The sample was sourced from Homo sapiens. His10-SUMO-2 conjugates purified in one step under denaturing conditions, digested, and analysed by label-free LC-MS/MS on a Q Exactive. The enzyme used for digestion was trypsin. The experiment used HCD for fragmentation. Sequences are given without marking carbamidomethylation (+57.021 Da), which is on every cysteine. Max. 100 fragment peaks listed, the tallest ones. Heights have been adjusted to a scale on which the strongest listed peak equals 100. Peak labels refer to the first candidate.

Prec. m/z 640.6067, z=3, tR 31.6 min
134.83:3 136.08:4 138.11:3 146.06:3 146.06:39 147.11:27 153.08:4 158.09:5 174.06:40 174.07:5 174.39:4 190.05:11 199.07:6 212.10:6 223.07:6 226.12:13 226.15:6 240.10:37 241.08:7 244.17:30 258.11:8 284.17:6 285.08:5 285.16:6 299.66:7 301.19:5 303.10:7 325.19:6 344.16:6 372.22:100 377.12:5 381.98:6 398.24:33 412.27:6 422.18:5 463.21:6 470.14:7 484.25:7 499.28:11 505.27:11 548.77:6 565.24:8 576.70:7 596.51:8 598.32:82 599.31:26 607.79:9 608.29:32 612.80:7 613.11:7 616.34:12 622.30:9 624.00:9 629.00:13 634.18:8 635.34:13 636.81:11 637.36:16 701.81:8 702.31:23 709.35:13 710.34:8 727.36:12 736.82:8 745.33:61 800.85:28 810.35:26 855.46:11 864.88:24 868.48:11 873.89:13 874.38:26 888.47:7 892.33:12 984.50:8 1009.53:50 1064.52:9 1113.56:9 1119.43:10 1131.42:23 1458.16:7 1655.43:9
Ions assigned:
147.11,y1+ +K
372.22,y3+ +PQ
598.32,y5+ +PE
299.66,y5++
727.36,y6+ +E
855.46,y7+ +K
984.50,y8+ +E
701.81,y11++ +CEE
745.33,y12++ +S
873.89,y14++ +EQ
174.06,b1+ +[Acetyl]-M
303.10,b2+ +E
709.35,y6-H2O+
710.34,y6-NH3+
548.77,y9-NH3++
736.82,y12-NH3++
800.85,y13-NH3++
864.88,y14-H2O++
146.06,a1+
226.12,internal PQ
240.10,internal EQ-H2O
258.11,internal EQ
377.12,internal SCE
874.38,y14++ isotope
Ranked matches:
- [Acetyl]-MEQSCEEEKEPEPQK (98%)
Modified residues: acetylation on the N-terminus | Chemical formula: C77H122N20O33S2 | Calculated monoisotopic mass: 1918.7925 Da | Error: +3.0 ppm | Intensity explained: 49% | Cleavages seen: 10 of 14 | Protein match: Zinc finger protein 280B (ZNF280B, Q86YH2) | Location: 1-15 | Organism: Homo sapiens | Measured neutral mass: 1918.798 Da | Residues the ladder does not order: C5-E7, P11-E12, P13-Q14